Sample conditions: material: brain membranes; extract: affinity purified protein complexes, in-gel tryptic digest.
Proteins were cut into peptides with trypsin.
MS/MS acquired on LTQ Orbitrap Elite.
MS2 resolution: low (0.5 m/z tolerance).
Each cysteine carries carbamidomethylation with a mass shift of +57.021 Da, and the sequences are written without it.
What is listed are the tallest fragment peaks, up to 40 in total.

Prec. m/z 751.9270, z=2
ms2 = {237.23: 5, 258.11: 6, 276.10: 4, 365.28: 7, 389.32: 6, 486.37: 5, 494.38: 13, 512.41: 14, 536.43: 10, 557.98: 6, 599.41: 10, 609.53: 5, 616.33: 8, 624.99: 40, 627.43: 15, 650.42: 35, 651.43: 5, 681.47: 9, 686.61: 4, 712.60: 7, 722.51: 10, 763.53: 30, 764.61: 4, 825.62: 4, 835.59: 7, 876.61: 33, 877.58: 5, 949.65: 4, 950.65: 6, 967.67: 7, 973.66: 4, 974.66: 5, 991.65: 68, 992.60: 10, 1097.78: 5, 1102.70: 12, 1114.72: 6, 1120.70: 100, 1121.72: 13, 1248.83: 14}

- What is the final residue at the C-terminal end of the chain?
  K = lysine.

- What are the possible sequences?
  [+27.9949]-ILKEDILNFLEK
Certainty: 85%
Other contenders: none

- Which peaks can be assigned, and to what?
  y2 +EK 276.10; y3 +L 389.32; y4 +F 536.43; y5 +N 650.42; y6 +L 763.53; y7 +I 876.61; y8 +D 991.65; y9 +E 1120.70; y10 +K 1248.83; y10^2 624.99; y11^2 +L 681.47; b4 512.41; b5 +D 627.43; b8 +ILN 967.67; b9 +F 1114.72; b9^2 557.98; y8-18 973.66; y8-17 974.66; y9-18 1102.70; b2-18 237.23; b3-18 365.28; b4-18 494.38; b5-18 609.53; b6-18 722.51; b7-18 835.59; b8-18 949.65; b8-17 950.65; b9-17 1097.78; a5 599.41; a6 712.60; a7 825.62; y5 isotope 651.43; y6 isotope 764.61; y7 isotope 877.58; y8 isotope 992.60; y9 isotope 1121.72